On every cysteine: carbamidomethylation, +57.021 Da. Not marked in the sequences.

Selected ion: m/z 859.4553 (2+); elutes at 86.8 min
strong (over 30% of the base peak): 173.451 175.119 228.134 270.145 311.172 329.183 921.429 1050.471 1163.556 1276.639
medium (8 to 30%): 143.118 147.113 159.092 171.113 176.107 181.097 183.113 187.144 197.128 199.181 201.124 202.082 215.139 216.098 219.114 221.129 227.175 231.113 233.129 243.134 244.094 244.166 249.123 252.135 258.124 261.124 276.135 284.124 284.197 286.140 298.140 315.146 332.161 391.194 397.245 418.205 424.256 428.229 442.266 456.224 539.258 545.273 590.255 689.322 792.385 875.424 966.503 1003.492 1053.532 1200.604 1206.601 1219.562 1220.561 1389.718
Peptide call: LNTLILEESNSLSER
Match probability: 50%
Other possibilities: LNTLIIEESNSLSER (confidence 50%)
Mass alone cannot separate the I and L versions.
Precursor neutral mass: 1716.896 Da
What each peak is (top candidate): y1 = 175.119, b2 = 228.134, b3-H2O = 311.172, b3 = 329.183, y3 = 391.194, b4-H2O = 424.256, b4 = 442.266, y7 = 792.385, y8 = 921.429, y9 = 1050.471, y10 = 1163.556, y11 = 1276.639, y12 = 1389.718

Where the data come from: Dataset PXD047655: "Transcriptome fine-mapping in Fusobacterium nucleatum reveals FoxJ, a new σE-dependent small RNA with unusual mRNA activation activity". organism=Fusobacterium nucleatum subsp. nucleatum ATCC 23726. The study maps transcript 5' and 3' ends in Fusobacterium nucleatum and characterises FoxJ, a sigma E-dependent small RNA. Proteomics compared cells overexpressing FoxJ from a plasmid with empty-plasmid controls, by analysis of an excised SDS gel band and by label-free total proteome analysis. The sample: strain: ATCC 23726; material: cells; genome: NZ_CP028109.1. Proteins were cut into peptides with trypsin. Instrument: Orbitrap Fusion, HCD.